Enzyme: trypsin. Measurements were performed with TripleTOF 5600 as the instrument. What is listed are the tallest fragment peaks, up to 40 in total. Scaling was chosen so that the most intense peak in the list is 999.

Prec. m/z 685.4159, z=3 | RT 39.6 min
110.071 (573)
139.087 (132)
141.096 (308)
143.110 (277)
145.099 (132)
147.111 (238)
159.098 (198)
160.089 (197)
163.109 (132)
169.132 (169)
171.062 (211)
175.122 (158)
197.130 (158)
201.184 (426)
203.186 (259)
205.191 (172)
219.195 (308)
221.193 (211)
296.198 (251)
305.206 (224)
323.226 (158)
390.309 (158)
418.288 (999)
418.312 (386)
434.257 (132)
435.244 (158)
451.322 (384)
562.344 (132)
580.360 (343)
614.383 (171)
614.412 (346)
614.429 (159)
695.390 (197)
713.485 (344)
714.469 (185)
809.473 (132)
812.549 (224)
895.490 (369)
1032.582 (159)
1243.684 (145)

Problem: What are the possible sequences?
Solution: [+304.2054]-LPVVVPLHSLDEK[+304.2054], probability 99%

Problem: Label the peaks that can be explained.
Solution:
imm. H 110.07
internal-PVV 296.20
a1 390.31
y1 451.32
y2-H2O 562.34
y2 580.36
b3 614.41
y3 695.39
b4 713.49
b5 812.55
y5 895.49
y6 1032.58

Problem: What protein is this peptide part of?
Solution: ATP-dependent clpX-like chaperone, mitochondrial (Clpx, Q9JHS4), residues 501 to 513.

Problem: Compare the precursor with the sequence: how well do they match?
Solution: Taking 685.4205 as the calculated m/z, the error equals -6.7 ppm.

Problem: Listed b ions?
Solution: b3, b4 and b5.

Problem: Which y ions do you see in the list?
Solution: y1, y2, y3, y5 and y6.